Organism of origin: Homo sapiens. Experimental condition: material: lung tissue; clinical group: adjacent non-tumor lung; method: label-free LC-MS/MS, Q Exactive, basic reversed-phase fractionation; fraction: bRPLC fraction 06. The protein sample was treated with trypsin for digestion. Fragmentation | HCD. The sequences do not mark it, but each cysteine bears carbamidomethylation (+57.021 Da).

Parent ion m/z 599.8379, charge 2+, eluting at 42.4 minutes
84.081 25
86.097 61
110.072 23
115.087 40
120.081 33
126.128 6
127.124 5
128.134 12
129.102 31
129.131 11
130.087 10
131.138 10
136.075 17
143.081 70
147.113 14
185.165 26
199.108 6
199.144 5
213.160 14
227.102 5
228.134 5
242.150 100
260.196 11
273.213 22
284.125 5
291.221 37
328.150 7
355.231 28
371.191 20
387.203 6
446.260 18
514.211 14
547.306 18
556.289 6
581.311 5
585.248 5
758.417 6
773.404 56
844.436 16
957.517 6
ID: (carb)-VVLAPETGELK
Assignment confidence: 0.99
Runners-up: nothing close
Chemical formula: C53H91N13O18 | Error: +0.6 ppm | Protein match: Sterol 26-hydroxylase, mitochondrial (CYP27A1, Q02318) | Position in protein: 499-509 | Precursor neutral mass: 1197.661 Da | Residues the ladder does not order: P5-E6, G8-E9
Fragment matches:
84.081 25 K-NH3 immonium
86.097 61 L/I immonium
110.072 23 ?
115.087 40 a1
120.081 33 ?
126.128 6 ?
127.124 5 ?
128.134 12 ?
129.102 31 y1-H2O
129.131 11 ?
130.087 10 y1-NH3
131.138 10 ?
136.075 17 ?
143.081 70 b1
147.113 14 y1
185.165 26 int VL-CO
199.108 6 int PE-CO
199.144 5 ?
213.160 14 int VL
227.102 5 int PE
228.134 5 ?
242.150 100 b2
260.196 11 y2
273.213 22 ?
284.125 5 ?
291.221 37 ?
328.150 7 int PET
355.231 28 b3
371.191 20 ?
387.203 6 y7 2+
446.260 18 y4
514.211 14 int PETGE
547.306 18 y5
556.289 6 ?
581.311 5 ?
585.248 5 ?
758.417 6 ?
773.404 56 y7
844.436 16 y8
957.517 6 y9